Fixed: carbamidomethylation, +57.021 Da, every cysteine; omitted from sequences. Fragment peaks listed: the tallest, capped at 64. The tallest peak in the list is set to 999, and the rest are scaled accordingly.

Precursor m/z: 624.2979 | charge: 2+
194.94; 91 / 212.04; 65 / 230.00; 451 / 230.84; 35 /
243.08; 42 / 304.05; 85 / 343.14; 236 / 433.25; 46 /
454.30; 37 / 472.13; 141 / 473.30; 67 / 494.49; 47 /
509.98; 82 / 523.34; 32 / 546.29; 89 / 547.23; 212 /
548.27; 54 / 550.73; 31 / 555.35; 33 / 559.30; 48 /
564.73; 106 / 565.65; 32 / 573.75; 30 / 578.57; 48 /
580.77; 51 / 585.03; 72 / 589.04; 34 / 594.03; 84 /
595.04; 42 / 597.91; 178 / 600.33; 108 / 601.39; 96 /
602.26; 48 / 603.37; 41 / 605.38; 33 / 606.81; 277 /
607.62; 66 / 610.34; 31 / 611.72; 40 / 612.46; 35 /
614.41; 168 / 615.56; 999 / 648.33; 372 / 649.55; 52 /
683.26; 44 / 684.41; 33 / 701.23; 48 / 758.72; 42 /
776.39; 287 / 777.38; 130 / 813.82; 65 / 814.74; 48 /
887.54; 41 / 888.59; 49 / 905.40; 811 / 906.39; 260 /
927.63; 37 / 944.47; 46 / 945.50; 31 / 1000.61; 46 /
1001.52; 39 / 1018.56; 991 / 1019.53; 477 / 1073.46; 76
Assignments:
- 600.33: y4
- 648.33: b5
- 1073.46: b8 +EES(+79.97)
- 905.40: y7-H3PO4
- 777.38: b6 or y6-H3PO4
- 615.56: precursor-H2O++
Proposed sequence: LMKKFEES(+79.97)R (80%); anything else (20%)
Precursor neutral mass: 1246.581 Da

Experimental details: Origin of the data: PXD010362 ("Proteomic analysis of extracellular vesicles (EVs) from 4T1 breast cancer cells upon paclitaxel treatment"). Sample species: Mus musculus. Conditions of this sample: strain: 4T1; material: extracellular vesicles; treatment: paclitaxel; time: 72 h; medium: EV-depleted medium with 5% FBS. These spectra were measured on LTQ Orbitrap Elite. Fragments were measured at unit resolution, so match them within 0.5 m/z.